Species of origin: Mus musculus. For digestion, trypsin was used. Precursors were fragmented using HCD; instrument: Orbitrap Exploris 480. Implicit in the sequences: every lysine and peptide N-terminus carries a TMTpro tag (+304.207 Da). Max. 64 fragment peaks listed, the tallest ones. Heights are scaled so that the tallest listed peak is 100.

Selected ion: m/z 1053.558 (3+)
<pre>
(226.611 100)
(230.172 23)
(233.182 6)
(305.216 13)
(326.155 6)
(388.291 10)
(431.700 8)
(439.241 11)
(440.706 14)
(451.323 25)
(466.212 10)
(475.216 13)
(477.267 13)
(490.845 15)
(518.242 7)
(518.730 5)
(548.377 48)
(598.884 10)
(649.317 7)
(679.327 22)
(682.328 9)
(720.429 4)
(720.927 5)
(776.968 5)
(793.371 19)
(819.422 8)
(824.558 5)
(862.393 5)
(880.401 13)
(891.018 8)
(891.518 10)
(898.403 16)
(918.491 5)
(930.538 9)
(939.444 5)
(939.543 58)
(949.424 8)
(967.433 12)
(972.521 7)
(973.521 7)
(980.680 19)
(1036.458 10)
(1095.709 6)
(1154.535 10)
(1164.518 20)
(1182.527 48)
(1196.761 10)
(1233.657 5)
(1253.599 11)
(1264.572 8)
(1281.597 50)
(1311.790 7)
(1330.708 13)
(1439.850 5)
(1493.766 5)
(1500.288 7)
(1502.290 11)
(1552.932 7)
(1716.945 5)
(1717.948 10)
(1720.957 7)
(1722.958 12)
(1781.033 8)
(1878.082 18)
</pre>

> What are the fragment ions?
451.323 is y1, 548.377 is y2, 980.680 is y3, 490.845 is y3^2+, 1095.709 is y4, 1196.761 is y5, 598.884 is y5^2+, 1311.790 is y6, 1439.850 is y7, 720.429 is y7^2+, 1552.932 is y8, 776.968 is y8^2+, 1781.033 is y10, 891.018 is y10^2+, 1878.082 is y11, 939.543 is y11^2+, 477.267 is b2, 679.327 is b4, 793.371 is b5, 880.401 is b6, 967.433 is b7, 1182.527 is b9, 1281.597 is b10, 930.538 is y11-18^2+, 862.393 is b6-18, 949.424 is b7-18, 1036.458 is b8-18, 1164.518 is b9-18, 1264.572 is b10-17, 939.444 is a7, 1154.535 is a9, 1253.599 is a10, 326.155 is internal PPM, 439.241 is internal PPML, 682.328 is internal PPMLQD, 305.216 is whole tag, 720.927 is y7^2+ iso1, 891.518 is y10^2+ iso1

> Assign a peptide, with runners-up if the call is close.
GDSDNSSSQVPPMLQDTDKPK
Assignment confidence: 99%
Next best: n/a

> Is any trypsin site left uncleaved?
Count: 0.